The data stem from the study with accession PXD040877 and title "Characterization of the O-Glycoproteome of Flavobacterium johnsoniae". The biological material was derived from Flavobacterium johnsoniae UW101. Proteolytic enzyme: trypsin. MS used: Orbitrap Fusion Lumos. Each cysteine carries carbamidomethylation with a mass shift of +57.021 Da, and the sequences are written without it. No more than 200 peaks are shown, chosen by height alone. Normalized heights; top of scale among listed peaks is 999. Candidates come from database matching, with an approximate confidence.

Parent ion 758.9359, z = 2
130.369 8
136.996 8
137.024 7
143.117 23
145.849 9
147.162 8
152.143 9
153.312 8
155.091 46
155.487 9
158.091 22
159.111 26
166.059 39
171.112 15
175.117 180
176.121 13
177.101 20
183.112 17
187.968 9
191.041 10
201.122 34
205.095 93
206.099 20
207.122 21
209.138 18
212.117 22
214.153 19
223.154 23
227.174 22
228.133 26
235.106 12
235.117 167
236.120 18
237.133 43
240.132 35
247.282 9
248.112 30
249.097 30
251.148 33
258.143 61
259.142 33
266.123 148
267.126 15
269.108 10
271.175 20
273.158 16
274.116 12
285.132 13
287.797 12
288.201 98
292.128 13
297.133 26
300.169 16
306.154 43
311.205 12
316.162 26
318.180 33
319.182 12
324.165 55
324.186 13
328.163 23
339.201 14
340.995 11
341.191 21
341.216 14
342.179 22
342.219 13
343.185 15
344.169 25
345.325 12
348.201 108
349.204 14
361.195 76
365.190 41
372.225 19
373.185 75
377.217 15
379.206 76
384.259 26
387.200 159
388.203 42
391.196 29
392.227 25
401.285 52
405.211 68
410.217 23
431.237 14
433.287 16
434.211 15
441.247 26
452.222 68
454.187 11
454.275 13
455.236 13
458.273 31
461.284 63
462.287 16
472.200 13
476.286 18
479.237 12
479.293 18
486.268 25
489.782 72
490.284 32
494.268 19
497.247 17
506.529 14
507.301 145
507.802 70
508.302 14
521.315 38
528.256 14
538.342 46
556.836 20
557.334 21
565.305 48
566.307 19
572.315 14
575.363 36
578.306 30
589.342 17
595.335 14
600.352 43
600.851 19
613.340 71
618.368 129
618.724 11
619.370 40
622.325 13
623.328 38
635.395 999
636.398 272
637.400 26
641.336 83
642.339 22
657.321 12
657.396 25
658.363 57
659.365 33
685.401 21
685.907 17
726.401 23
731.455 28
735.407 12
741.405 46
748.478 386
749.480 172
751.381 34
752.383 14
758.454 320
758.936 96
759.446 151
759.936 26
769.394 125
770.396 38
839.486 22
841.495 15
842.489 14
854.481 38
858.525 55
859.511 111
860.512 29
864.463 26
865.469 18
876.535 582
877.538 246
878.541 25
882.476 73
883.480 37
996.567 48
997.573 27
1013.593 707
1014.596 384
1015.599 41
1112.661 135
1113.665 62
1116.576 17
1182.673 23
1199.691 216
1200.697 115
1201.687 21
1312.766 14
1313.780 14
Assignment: FGISVHQIPHILR
Chance of being right: 0.99
Could also be: n/a
Elemental formula: C71H113N21O16; Calculated mass: 1515.8674 Da; Precursor mass error: -6.7 ppm; Protein: Diaminopimelate decarboxylase (lysA, A5FHY9); Taxon: Flavobacterium johnsoniae; Observed mass: 1515.857 Da; Stretches of unproven order: none
Annotated peaks:
175.12 y1
288.20 y2
401.29 y3
538.34 y4
635.40 y5
748.48 y6
876.54 y7
1013.59 y8
507.30 y8++
1112.66 y9
556.84 y9++
1199.69 y10
600.35 y10++
1312.77 y11
685.40 y12++
205.10 b2
318.18 b3
405.21 b4
641.34 b6
769.39 b7
882.48 b8
158.09 y1-NH3
271.18 y2-NH3
384.26 y3-NH3
521.32 y4-NH3
618.37 y5-NH3
731.46 y6-NH3
859.51 y7-NH3
996.57 y8-NH3
1182.67 y10-NH3
300.17 b3-H2O
387.20 b4-H2O
486.27 b5-H2O
623.33 b6-H2O
751.38 b7-H2O
864.46 b8-H2O
177.10 a2
377.22 a4
613.34 a6
854.48 a8
758.94 p++
143.12 internal-GI-CO
171.11 internal-GI
183.11 internal-IS-H2O
201.12 internal-IS
207.12 internal-PH-CO
209.14 internal-VH-CO
223.15 internal-HI-CO
227.17 internal-IL
235.12 internal-PH
237.13 internal-VH
240.13 internal-GIS-H2O
251.15 internal-HI
258.14 internal-GIS
266.12 internal-HQ
306.15 internal-SVH-H2O
324.17 internal-SVH
339.20 internal-QIP
348.20 internal-IPH
365.19 internal-VHQ
379.21 internal-HQI
452.22 internal-SVHQ
461.28 internal-IPHI
176.12 y1 13C
206.10 b2 13C
236.12 internal-PH 13C
267.13 internal-HQ 13C
319.18 b3 13C
349.20 internal-IPH 13C
388.20 b4-H2O 13C
462.29 internal-IPHI 13C
507.80 y8++ 13C
508.30 y8++ 13C2
557.33 y9++ 13C
600.85 y10++ 13C
619.37 y5-NH3 13C
636.40 y5 13C
637.40 y5 13C2
642.34 b6 13C
685.91 y12++ 13C
749.48 y6 13C
752.38 b7-H2O 13C
770.40 b7 13C
860.51 y7-NH3 13C
865.47 b8-H2O 13C
877.54 y7 13C
878.54 y7 13C2
883.48 b8 13C
997.57 y8-NH3 13C
1014.60 y8 13C
1015.60 y8 13C2
1113.67 y9 13C
1200.70 y10 13C
1313.78 y11 13C